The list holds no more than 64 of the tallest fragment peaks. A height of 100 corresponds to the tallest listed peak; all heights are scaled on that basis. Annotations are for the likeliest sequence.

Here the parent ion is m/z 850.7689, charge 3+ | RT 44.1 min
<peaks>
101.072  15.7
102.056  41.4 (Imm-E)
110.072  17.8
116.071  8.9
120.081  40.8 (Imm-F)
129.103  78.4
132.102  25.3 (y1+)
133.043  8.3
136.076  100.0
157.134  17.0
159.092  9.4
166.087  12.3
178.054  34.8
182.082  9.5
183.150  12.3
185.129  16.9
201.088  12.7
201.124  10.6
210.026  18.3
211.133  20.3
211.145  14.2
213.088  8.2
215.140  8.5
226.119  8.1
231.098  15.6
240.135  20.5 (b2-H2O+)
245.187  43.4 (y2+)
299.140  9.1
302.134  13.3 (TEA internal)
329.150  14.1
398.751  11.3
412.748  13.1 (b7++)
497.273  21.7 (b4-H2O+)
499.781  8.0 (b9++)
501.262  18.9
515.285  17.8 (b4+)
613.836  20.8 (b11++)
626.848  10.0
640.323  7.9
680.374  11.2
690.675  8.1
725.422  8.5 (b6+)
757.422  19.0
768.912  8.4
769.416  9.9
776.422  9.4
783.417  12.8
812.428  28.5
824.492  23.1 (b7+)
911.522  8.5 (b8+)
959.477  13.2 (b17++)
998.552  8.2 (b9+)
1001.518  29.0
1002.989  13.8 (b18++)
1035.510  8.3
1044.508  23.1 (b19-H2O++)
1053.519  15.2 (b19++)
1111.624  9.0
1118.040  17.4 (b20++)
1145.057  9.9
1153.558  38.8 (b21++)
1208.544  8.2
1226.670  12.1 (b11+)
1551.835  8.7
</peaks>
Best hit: KEKEPLVSSIDFGKDEDSTEALI
Assignment confidence: high, 99%
Cleavages seen: 12 of 22 | Precursor neutral mass: 2549.285 Da

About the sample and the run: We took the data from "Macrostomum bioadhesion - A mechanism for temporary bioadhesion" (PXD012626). Origin (species): Macrostomum lignano. Sample conditions: strain: DV1; material: tail tissue; extract: deglycosylated. Protease for the digest: Lys-N. Instrument: Q Exactive; fragmentation: HCD.